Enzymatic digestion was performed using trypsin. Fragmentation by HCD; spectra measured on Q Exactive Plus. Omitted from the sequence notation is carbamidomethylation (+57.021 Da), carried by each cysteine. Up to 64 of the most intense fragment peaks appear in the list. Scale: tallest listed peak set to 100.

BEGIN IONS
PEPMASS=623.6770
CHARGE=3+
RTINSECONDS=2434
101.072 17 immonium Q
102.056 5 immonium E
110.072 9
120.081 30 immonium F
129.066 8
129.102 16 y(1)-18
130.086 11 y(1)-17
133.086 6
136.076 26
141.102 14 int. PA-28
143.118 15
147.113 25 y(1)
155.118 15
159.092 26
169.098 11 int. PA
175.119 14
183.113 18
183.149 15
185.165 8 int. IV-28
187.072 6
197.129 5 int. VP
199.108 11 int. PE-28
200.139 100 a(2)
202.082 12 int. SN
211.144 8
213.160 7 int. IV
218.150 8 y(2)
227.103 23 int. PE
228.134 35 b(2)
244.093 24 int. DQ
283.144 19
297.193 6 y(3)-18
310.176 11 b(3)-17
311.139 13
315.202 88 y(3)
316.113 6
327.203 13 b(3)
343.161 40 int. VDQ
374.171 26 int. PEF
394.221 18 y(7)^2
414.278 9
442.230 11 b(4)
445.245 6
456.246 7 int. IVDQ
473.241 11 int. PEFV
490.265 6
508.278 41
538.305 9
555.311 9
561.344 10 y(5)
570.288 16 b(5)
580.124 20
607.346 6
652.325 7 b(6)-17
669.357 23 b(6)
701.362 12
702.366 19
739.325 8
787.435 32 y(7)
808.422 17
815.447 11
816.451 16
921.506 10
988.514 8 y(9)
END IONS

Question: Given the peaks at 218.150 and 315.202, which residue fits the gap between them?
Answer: The gap comes to 97.052. The residue that fits is proline (P), residue mass 97.053.

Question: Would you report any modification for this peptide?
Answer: No, none.

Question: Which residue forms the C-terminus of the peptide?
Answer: The residue is lysine (K).

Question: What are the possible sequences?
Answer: NIVDQVLVSNPEFVPAK
Assignment confidence: high, 99%
Close rivals: -